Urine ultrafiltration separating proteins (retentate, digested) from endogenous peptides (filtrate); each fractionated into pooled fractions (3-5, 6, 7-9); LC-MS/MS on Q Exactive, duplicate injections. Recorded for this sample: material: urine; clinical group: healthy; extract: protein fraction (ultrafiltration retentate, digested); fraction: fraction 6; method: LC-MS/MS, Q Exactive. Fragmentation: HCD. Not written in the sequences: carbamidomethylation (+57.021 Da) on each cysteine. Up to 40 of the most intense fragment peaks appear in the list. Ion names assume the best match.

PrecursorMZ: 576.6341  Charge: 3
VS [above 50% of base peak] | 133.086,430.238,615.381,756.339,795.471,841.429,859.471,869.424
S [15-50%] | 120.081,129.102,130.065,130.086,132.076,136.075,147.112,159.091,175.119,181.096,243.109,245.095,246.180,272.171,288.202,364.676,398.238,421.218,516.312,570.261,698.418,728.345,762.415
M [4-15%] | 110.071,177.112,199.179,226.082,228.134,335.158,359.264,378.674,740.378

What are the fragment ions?
y1 +R 175.12, y2 +L 288.20, y4 +VE 516.31, y5 +V 615.38, y6 +M[Oxidation] 762.42, y7 +P 859.47, y7++ 430.24, b5 570.26, b6 +W 756.34, b6++ 378.67, b7 +I 869.42, y6-CH4SO 698.42, y7-CH4SO 795.47, y7-CH4SO++ 398.24, a6 728.35, a7 841.43, internal PM[Oxidation] 245.10, W immonium 159.09

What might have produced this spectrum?
SPNRDWIPM[Oxidation]VVELR
Confidence: 99%
Close rivals: none in contention